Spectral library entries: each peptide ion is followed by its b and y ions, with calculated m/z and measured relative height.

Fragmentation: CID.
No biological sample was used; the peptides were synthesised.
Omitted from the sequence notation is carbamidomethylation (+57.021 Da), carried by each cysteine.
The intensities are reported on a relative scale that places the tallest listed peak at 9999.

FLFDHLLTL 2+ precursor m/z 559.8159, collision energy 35
(233.150;6830) y2
(261.160;1737) b2
(346.234;150) y3
(356.205;71) y6++
(387.203;26) b6++
(408.228;182) b3
(429.740;569) y7++
(443.745;204) b7++
(459.318;233) y4
(486.282;980) y8++
(494.269;5908) b8++
(523.255;246) b4
(596.377;255) y5
(660.314;255) b5
(711.404;514) y6
(773.398;646) b6
(858.472;5205) y7
(886.482;9999) b7
(971.556;213) y8
(987.530;3015) b8

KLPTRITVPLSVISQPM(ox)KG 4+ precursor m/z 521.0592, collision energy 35
(170.123;18) b3++
(199.467;29) b5+++
(204.134;331) y2
(220.647;9) b4++
(224.615;247) y4++
(237.162;37) b6+++
(242.186;75) b2
(270.845;15) b7+++
(288.644;460) y5++
(298.698;32) b5++
(303.868;24) b8+++
(332.160;526) y6++
(336.218;22) b9+++
(339.239;68) b3
(351.170;127) y3
(355.240;60) b6++
(373.913;173) b10+++
(388.702;1160) y7++
(402.924;148) b11+++
(435.947;1023) b12+++
(438.236;301) y8++
(440.287;212) b4
(448.222;3823) y4
(455.298;236) b8++
(473.641;2186) b13+++
(481.752;220) y9++
(502.652;2556) b14+++
(538.294;50) y10++
(560.366;391) b10++
(576.281;1165) y5
(577.689;382) b16+++
(581.666;113) y16+++
(586.821;388) y11++
(596.388;388) b5
(603.882;1810) b11++
(614.017;237) y17+++
(626.701;1627) b17+++
(636.355;153) y12++
(653.416;9999) b12++
(663.313;2998) y6
(669.399;392) b18+++
(709.958;3076) b13++
(743.421;99) y14++
(753.474;762) b14++
(776.397;675) y7
(810.520;33) b7
(817.504;917) b15++
(821.471;22) y15++
(875.466;45) y8
(909.588;56) b8
(920.522;3) y17++
(939.548;7) b17++
(962.498;20) y9
(977.064;5) y18++
(1075.582;3) y10
(1119.725;3) b10
(1206.757;3) b11

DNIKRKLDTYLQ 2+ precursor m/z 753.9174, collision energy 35
(230.077;217) b2
(260.160;180) y2
(343.161;184) b3
(378.230;359) b6++
(423.224;108) y3
(434.772;126) b7++
(471.256;99) b4
(492.285;275) b8++
(524.271;375) y4
(542.809;744) b9++
(582.840;307) y9++
(624.341;2147) b10++
(627.357;417) b5
(639.298;628) y5
(639.382;628) y10++
(680.883;9999) b11++
(696.404;4751) y11++
(755.452;24) b6

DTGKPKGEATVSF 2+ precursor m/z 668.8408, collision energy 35
(217.082;898) b2
(253.118;2868) y2
(274.103;108) b3
(314.177;95) b6++
(352.187;546) y3
(402.198;1354) b4
(407.209;4692) b8++
(442.727;417) b9++
(453.234;403) y4
(468.245;513) y9++
(493.251;673) b10++
(499.251;245) b5
(532.293;557) y10++
(542.785;4687) b11++
(560.803;1854) y11++
(586.301;5478) b12++
(611.327;6445) y12++
(627.346;1148) b6
(653.314;226) y6
(684.367;848) b7
(710.336;445) y7
(813.410;1583) b8
(838.430;371) y8
(884.447;2015) b9
(935.483;9999) y9
(985.495;2208) b10
(1063.578;107) y10
(1084.563;4938) b11
(1120.600;402) y11
(1171.595;191) b12